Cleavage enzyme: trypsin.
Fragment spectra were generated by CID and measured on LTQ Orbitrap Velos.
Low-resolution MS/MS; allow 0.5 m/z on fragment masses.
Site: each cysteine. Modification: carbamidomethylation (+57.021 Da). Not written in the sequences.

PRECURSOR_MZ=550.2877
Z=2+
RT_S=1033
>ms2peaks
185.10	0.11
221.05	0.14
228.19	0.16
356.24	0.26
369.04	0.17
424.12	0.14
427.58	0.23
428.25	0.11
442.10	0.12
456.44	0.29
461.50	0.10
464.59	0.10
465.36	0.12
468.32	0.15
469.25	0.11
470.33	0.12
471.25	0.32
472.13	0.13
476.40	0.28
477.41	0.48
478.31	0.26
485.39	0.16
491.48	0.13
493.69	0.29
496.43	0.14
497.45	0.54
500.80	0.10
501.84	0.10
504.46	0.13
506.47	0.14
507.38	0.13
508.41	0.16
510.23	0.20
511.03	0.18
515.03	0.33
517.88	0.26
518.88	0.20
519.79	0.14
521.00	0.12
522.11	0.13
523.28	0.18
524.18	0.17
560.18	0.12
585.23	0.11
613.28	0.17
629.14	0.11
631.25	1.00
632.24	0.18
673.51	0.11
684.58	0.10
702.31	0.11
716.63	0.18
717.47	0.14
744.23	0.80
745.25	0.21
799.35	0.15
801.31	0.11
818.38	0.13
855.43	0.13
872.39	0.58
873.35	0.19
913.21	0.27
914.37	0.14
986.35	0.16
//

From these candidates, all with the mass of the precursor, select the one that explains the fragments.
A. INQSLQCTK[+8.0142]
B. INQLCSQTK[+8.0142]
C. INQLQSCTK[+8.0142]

INQLCSQTK[+8.0142], candidate B.

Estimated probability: 0.99
Fragment assignments: 228.19 b2; 356.24 b3; 471.25 y4; 472.13 y4 iso1; 493.69 y8 2+; 613.28 y5-H2O; 631.25 y5; 632.24 y5 iso1; 744.23 y6; 745.25 y6 iso1; 855.43 y7-NH3; 872.39 y7; 873.35 y7 iso1; 986.35 y8